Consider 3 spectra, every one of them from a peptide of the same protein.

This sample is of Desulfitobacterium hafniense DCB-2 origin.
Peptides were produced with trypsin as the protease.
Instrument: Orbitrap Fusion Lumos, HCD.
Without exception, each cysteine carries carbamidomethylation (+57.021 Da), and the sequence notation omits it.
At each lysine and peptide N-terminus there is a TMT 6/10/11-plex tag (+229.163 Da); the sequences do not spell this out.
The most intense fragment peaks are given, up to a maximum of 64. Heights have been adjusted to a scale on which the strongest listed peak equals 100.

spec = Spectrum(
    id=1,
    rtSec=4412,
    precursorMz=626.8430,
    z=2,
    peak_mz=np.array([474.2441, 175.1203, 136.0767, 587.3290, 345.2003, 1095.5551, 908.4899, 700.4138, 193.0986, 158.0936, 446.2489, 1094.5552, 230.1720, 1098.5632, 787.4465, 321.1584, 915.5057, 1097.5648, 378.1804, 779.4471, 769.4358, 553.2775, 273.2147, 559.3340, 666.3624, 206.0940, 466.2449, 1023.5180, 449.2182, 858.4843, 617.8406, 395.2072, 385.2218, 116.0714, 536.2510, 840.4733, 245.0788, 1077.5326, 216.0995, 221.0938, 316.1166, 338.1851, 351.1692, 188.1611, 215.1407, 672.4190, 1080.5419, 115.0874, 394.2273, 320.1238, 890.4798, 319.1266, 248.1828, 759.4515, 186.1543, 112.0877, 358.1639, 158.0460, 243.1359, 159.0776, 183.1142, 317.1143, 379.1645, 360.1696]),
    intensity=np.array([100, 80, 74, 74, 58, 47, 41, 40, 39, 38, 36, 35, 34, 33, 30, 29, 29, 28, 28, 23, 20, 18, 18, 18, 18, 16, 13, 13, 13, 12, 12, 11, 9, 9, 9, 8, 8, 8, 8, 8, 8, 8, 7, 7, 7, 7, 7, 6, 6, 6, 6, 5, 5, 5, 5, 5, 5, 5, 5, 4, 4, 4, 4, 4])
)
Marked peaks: 175.1203 (y1 +R) | 338.1851 (y2 +Y) | 395.2072 (y3 +G) | 466.2449 (y4 +A) | 553.2775 (y5 +S) | 666.3624 (y6 +L) | 779.4471 (y7 +I) | 908.4899 (y8 +E) | 345.2003 (b1 +D) | 474.2441 (b2 +E) | 587.3290 (b3 +I) | 700.4138 (b4 +L) | 787.4465 (b5 +S) | 858.4843 (b6 +A) | 915.5057 (b7 +G) | 158.0936 (y1-NH3) | 321.1584 (y2-NH3) | 378.1804 (y3-NH3) | 449.2182 (y4-NH3) | 536.2510 (y5-NH3) | 890.4798 (y8-H2O) | 769.4358 (b5-H2O) | 840.4733 (b6-H2O) | 446.2489 (a2) | 559.3340 (a3) | 672.4190 (a4) | 759.4515 (a5) | 617.8406 (p-H2O++) | 159.0776 (int SA) | 193.0986 (int GY-CO) | 215.1407 (int EI-CO) | 216.0995 (int SAG) | 221.0938 (int GY) | 243.1359 (int EI) | 379.1645 (int SAGY) | 112.0877 (R-NH3 immonium) | 136.0767 (Y immonium) | 230.1720 (cleaved tag)
Likeliest peptide: DEILSAGYR (confident, 99%)

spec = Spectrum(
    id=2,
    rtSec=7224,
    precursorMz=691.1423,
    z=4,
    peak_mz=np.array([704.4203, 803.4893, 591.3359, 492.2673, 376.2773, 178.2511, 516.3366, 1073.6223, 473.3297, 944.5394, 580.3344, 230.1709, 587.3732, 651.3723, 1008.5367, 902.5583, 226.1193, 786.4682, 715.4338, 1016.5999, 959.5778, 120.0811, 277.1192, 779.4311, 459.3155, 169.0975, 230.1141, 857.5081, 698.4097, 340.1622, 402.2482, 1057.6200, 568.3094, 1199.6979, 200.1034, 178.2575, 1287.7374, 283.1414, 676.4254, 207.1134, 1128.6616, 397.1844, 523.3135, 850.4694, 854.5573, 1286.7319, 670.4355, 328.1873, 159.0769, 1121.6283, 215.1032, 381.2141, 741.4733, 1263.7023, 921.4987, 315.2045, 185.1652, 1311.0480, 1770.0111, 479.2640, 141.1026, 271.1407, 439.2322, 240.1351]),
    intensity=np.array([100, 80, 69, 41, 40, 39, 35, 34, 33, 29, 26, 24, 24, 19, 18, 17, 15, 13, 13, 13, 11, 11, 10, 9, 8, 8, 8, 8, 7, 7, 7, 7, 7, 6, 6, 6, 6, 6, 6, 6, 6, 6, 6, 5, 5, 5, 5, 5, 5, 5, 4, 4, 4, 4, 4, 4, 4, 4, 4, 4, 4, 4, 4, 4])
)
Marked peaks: 376.2773 (y1 +K) | 523.3135 (y2 +M(ox)) | 580.3344 (y3 +G) | 651.3723 (y4 +A) | 779.4311 (y5 +Q) | 850.4694 (y6 +A) | 921.4987 (y7 +A) | 1008.5367 (y8 +S) | 1121.6283 (y9 +I) | 1263.7023 (y11 +AA) | 492.2673 (b2 +FD) | 591.3359 (b3 +V) | 704.4203 (b4 +I) | 803.4893 (b5 +V) | 902.5583 (b6 +V) | 959.5778 (b7 +G) | 1016.5999 (b8 +G) | 1073.6223 (b9 +G) | 459.3155 (y2-CH4SO) | 516.3366 (y3-CH4SO) | 587.3732 (y4-CH4SO) | 715.4338 (y5-CH4SO) | 786.4682 (y6-CH4SO) | 857.5081 (y7-CH4SO) | 944.5394 (y8-CH4SO) | 1057.6200 (y9-CH4SO) | 1128.6616 (y10-CH4SO) | 1199.6979 (y11-CH4SO) | 1286.7319 (y12-CH4SO) | 676.4254 (a4) | 141.1026 (int PA-CO) | 159.0769 (int SA) | 169.0975 (int PA) | 200.1034 (int AQ) | 215.1032 (int DV) | 226.1193 (int GPA) | 230.1141 (int SAA) | 271.1407 (int AAQ) | 283.1414 (int GGPA) | 328.1873 (int DVI) | 120.0811 (F immonium) | 230.1709 (cleaved tag) | 1287.7374 (y12-CH4SO iso1)
Likeliest peptide: FDVIVVGGGPAGLSAAISAAQAGM(ox)K (confident, 99%)

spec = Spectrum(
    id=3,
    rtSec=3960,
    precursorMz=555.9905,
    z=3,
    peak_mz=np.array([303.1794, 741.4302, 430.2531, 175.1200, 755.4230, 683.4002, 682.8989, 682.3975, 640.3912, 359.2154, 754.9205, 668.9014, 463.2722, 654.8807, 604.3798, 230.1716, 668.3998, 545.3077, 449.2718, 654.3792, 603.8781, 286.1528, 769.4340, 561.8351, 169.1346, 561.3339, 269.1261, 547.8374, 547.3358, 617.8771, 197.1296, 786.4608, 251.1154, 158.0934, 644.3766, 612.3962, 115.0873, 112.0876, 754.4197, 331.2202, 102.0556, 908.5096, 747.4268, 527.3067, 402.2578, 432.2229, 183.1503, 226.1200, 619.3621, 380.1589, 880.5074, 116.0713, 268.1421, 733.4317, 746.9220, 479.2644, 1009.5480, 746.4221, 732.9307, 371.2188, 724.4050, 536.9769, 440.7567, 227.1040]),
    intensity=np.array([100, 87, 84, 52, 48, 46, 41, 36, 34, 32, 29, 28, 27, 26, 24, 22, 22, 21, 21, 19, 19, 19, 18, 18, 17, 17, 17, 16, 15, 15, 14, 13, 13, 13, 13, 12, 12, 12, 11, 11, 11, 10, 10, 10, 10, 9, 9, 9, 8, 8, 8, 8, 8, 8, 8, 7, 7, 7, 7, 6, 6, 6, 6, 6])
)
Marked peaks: 175.1200 (y1 +R) | 303.1794 (y2 +Q) | 432.2229 (y3 +E) | 545.3077 (y4 +I) | 644.3766 (y5 +V) | 741.4302 (y6 +P) | 371.2188 (y6++) | 449.2718 (y7++ +R) | 654.3792 (y11++) | 359.2154 (b1 +E) | 430.2531 (b2 +A) | 527.3067 (b3 +P) | 640.3912 (b4 +L) | 769.4340 (b5 +E) | 463.2722 (b6++ +R) | 561.3339 (b8++ +PV) | 617.8771 (b9++ +I) | 682.3975 (b10++ +E) | 746.4221 (b11++ +Q) | 158.0934 (y1-NH3) | 286.1528 (y2-NH3) | 724.4050 (y6-NH3) | 880.5074 (y7-NH3) | 440.7567 (y7-NH3++) | 1009.5480 (y8-NH3) | 908.5096 (b6-NH3) | 331.2202 (a1) | 402.2578 (a2) | 612.3962 (a4) | 169.1346 (int PV-CO) | 197.1296 (int PV) | 102.0556 (E immonium) | 112.0876 (R-NH3 immonium) | 230.1716 (cleaved tag) | 561.8351 (b8++ iso1) | 654.8807 (y11++ iso1) | 682.8989 (b10++ iso1) | 683.4002 (b10++ iso2) | 746.9220 (b11++ iso1) | 747.4268 (b11++ iso2)
Likeliest peptide: EAPLERPVIEQR (confident, 99%)

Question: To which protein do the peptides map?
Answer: Electron-transferring-flavoprotein dehydrogenase (Dhaf_2774, B8FX79).

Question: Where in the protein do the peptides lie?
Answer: FDVIVVGGGPAGLSAAISAAQAGMK (4-28), EAPLERPVIEQR (63-74), DEILSAGYR (81-89).

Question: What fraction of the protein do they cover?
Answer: They cover 46 of 430 residues (11%).